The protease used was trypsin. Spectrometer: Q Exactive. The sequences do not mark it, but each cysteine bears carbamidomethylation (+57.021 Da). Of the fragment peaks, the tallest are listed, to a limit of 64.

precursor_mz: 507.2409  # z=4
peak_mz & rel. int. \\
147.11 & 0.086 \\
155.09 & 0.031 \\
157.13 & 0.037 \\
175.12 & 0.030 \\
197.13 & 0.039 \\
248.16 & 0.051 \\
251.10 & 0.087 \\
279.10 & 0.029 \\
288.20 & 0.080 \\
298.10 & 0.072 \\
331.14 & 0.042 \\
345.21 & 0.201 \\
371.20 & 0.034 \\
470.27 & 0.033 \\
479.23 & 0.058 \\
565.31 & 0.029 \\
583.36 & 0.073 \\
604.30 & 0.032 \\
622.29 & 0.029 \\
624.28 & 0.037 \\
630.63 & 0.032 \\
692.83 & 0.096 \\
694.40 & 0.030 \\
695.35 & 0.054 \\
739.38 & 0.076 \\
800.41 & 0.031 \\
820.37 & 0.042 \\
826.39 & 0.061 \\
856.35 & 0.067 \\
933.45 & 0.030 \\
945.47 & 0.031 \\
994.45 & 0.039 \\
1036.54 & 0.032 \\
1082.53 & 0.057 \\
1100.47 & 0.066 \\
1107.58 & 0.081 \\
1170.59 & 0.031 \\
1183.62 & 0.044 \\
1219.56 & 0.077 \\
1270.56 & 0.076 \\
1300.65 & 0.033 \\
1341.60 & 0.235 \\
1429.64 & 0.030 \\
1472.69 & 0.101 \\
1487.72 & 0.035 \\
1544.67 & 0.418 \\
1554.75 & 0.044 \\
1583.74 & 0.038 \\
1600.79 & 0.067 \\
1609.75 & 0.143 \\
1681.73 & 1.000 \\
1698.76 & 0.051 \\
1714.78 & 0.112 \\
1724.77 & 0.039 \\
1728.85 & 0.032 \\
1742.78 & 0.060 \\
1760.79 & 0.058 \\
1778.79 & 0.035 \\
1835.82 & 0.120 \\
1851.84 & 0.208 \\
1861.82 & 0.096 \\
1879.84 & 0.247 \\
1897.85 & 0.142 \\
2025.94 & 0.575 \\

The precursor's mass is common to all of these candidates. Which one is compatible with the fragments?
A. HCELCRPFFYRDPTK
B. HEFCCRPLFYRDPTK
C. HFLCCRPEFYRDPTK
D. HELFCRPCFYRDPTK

Choice A (HCELCRPFFYRDPTK). Ion types: b and y; matched: 13 for A, 8 for B, 8 for C and 8 for D.

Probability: 99%
Matched peaks: y1 (147.11); y2 (248.16); b2 (298.10); y3 (345.21); b9++ (624.28); y12++ (800.41); int. PFFYRD (826.39); b6 (856.35); b8 (1100.47); y9 (1170.59); b12 (1681.73); y13 (1728.85); b13-H2O (1760.79); b13 (1778.79); a14 (1851.84); b14-H2O (1861.82); b14 (1879.84); parent (2025.94)